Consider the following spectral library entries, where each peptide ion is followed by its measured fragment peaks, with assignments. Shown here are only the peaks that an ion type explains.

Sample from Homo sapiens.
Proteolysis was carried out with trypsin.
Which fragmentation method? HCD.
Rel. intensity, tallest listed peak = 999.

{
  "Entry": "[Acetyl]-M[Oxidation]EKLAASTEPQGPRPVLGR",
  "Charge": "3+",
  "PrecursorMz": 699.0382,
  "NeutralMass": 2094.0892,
  "mz": [162.059,190.054,240.134,255.098,258.145,319.095,371.228,383.192,429.182,496.277,530.306,532.284,538.821,541.347,542.262,560.275,567.314,593.009,593.342,603.334,631.318,636.021,644.859,653.862,677.707,693.031,693.368,697.379,732.900,768.418,816.457,824.960,825.461,834.504,889.010,889.507,953.533,954.033,1059.608],
  "intensity": [12,210,269,23,95,22,21,53,15,134,45,17,381,25,43,149,16,23,40,49,45,20,20,113,171,25,73,320,469,999,21,685,805,18,70,110,62,136,60],
  "assignment": ["a1","b1","internal EK-H2O","b2-CH4SO","internal EK","b2","internal EKL","b3-CH4SO","b3-H2O","b4-CH4SO","y10-NH3++","a4","y10++","y5","b4-H2O","b4","b5-CH4SO","y17+++","y17+++ 13C","y11++","b5","y18+++","y12-H2O++","y12++","precursor-CH4SO+++","precursor-H2O+++","precursor-NH3+++","y13++","y14++","y15++","y16-NH3++","y16++","y16++ 13C","y8-NH3","y17++","y17++ 13C","y18++","y18++ 13C","y10-NH3"]
}
Chance of being right: 99%

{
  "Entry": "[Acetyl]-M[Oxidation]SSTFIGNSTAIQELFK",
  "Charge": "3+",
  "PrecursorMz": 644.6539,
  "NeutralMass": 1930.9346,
  "mz": [147.113,157.134,172.072,185.128,215.139,242.150,243.134,249.123,258.108,259.075,294.181,346.107,371.192,407.265,442.231,447.155,465.164,536.308,584.237,594.222,612.233,646.358,647.341,664.367,725.318,777.449,782.339,848.489,949.536,1036.569,1037.569],
  "intensity": [222,126,182,228,73,71,130,120,161,252,295,135,155,169,69,528,72,189,67,571,263,69,129,568,306,744,142,999,404,114,146],
  "assignment": ["y1","internal AI-CO","internal GN","internal AI","internal EL-CO","internal IQ","internal EL","internal TF","internal QE","b2-H2O","y2","b3-H2O","internal IQE","y3","internal AIQE","b4-H2O","b4","y4","a5","b5-H2O","b5","y5-H2O","y5-NH3","y5","b6","y6","b7","y7","y8","y9","y9 13C"]
}
Chance of being right: 99%

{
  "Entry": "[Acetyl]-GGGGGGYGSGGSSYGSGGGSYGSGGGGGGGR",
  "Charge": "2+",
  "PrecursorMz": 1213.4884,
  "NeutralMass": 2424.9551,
  "mz": [232.140,289.162,346.182,367.136,385.146,403.203,460.227,517.248,520.216,530.199,548.208,574.267,587.219,661.299,674.251,718.322,731.275,788.295,881.381,893.346,939.880,940.386,968.418,1021.411,1025.441,1082.465,1139.483,1204.986,1226.506,1265.511,1283.535,1446.608,1527.554,1533.627,1620.670,1677.677,1690.648,1734.707,1821.735,1878.764],
  "intensity": [58,79,88,349,70,180,176,196,97,160,82,441,85,214,83,764,58,74,317,62,67,84,226,76,262,273,658,155,396,71,999,334,67,345,154,87,59,272,184,312],
  "assignment": ["y2","y3","y4","b6-H2O","b6","y5","y6","y7","a7","b7-H2O","b7","y8","b8-H2O","y9","b9-H2O","y10","b10-H2O","b11-H2O","y11","b12","y24++","y24++ 13C","y12","y25++","y13","y14","y15","precursor-NH3++","y16","y17-H2O","y17","y18","b20-H2O","y19","y20","y21","b21-H2O","y22","y23","y24"]
}
Chance of being right: 99%

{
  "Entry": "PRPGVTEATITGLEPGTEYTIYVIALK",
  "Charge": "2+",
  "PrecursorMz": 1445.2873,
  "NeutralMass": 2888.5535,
  "mz": [136.075,147.113,185.130,254.161,260.197,331.233,385.173,444.319,543.387,649.285,706.454,737.385,808.428,819.532,839.439,1022.551,1027.010,1036.019,1036.526,1083.556,1084.054,1092.560,1093.067,1123.608,1165.589,1174.100,1180.619,1212.680,1215.120,1223.644,1224.136,1280.161,1293.711,1307.157,1315.702,1422.760,1436.755,2184.075],
  "intensity": [70,119,47,191,108,312,116,291,156,55,307,55,50,52,46,163,250,147,242,113,188,236,383,57,67,305,52,67,111,239,571,163,236,51,275,999,243,51],
  "assignment": ["imm Y","y1","internal IA","b2","y2","y3","internal EPGT","y4","y5","internal PGTEYT","y6","b7","b8","y7","b17++","b10","b20-H2O++","b20++","b20++ 13C","b21-H2O++","b21-NH3++","b21++","b21++ 13C","b11","b22-NH3++","b22++","b12","y10","b23-NH3++","b23++","b23++ 13C","b24++","b13","b25-NH3++","b25++","b14","precursor-NH3++","b21"]
}
Chance of being right: 99%

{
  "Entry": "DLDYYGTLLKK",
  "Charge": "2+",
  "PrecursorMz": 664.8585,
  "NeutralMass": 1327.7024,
  "mz": [129.102,130.087,136.076,147.113,201.124,229.119,242.189,251.103,254.152,257.198,272.160,275.208,279.099,322.143,326.137,344.146,388.294,411.763,493.296,501.385,507.216,550.802,655.861,659.446,822.511,985.575,1100.599],
  "intensity": [99,31,202,68,999,336,30,105,27,11,61,105,40,23,25,450,46,15,22,29,29,42,22,212,282,167,301],
  "assignment": ["y1-H2O","y1-NH3","imm Y","y1","a2","b2","internal LK","internal DY-CO","internal GTL-H2O","y2-H2O","internal GTL","y2","internal DY","internal YGT","b3-H2O","b3","y3","y7++","y8++","y4","b4","y9++","precursor-H2O++","y6","y7","y8","y9"]
}
Chance of being right: 99%

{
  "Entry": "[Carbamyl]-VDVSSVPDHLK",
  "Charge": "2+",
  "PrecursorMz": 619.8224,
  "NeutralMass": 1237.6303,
  "mz": [110.072,115.087,129.102,130.087,143.082,147.113,187.108,197.129,215.103,251.151,258.109,260.197,302.135,329.183,350.146,357.177,397.256,463.231,591.326,609.337,708.407,795.438,882.471,981.537,1096.565],
  "intensity": [359,838,562,188,489,305,346,96,293,169,717,190,83,196,398,295,381,258,147,999,112,193,513,86,92],
  "assignment": ["imm H","a1","y1-H2O","y1-NH3","b1","y1","internal VS","internal VP","internal DV","internal HL","b2","y2","internal DVS","a3","internal PDH","b3","y3","internal PDHL","y5-H2O","y5","y6","y7","y8","y9","y10"]
}
Chance of being right: 99%